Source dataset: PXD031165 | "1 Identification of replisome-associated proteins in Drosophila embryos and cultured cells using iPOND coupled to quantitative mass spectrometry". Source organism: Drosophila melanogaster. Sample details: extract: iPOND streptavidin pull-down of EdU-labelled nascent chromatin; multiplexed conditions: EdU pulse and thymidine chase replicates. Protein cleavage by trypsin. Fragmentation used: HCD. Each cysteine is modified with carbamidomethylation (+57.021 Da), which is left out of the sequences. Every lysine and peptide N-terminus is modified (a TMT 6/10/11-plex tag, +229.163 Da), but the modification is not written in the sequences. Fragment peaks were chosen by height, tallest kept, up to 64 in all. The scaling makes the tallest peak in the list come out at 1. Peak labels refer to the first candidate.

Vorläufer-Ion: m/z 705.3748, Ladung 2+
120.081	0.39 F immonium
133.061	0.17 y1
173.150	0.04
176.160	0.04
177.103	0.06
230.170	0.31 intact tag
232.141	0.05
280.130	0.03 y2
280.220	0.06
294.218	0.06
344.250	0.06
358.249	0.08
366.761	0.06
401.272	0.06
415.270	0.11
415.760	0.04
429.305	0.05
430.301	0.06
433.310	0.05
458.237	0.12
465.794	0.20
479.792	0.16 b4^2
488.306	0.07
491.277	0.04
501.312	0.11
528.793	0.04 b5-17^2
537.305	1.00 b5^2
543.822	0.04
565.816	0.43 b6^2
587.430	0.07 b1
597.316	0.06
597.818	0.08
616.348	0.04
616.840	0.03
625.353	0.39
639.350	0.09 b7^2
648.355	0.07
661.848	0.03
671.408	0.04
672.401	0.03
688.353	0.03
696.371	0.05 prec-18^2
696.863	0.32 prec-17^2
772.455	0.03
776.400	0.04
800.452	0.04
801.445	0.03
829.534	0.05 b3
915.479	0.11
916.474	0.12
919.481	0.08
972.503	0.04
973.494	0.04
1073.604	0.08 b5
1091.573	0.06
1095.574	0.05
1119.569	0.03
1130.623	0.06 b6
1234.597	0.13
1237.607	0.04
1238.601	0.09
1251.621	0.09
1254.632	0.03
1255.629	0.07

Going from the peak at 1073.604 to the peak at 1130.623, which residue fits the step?
Gap 57.019: glycine (G), residue mass 57.021.

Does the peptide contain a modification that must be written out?
No, none to report.

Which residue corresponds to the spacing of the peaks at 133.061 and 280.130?
The residue mass of phenylalanine (F) is 147.068, which matches the gap of 147.069.

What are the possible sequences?
KQNEDGFN
Reliability: almost certain, 99%
Alternative assignments: none in contention

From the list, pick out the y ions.
y1 and y2.